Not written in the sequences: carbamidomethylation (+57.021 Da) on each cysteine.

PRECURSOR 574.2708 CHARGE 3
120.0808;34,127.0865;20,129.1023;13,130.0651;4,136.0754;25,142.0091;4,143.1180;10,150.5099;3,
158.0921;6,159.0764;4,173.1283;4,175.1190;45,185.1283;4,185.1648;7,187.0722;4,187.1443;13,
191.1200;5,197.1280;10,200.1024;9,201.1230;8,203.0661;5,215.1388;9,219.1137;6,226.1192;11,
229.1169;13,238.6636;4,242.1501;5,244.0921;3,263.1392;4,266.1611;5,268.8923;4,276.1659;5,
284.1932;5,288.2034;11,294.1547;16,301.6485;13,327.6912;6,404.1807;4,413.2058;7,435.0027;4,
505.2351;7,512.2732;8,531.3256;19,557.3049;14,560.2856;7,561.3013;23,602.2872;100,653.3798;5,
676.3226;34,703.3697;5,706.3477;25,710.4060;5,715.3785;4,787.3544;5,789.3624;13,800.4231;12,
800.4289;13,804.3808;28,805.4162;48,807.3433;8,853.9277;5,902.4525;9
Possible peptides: {"LAM[+15.9949]CSLDAQIPSQDR": "90%"}
Mods: oxidation on M3
Molecular formula: C69H117N21O26S2
Monoisotopic mass: 1719.7920 Da
Backbone bonds with an ion: 6 of 14
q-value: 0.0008
From protein: Beta sliding clamp (dnaN, Q9I7C4)
Protein's organism: Pseudomonas aeruginosa
Measured neutral mass: 1719.791 Da
Residues the ladder does not order: L1-A2, M3-D7, A8-Q9, S12-D14
Peak assignments: 175.1190 y1 +R, 505.2351 y4 +SQD, 602.2872 y5 +P, 301.6485 y5++, 715.3785 y6 +I, 185.1283 b2 +LA, 807.3433 b7, 158.0921 y1-NH3

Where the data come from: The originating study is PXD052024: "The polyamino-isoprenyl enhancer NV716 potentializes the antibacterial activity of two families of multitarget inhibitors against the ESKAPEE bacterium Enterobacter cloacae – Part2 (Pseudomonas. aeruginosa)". Species sampled: Pseudomonas aeruginosa BWHPSA046. Cleaved with trypsin. Run on Q Exactive Plus. These are deconvoluted peaks, so an ion of higher charge, the precursor included, can appear at its 1+ m/z.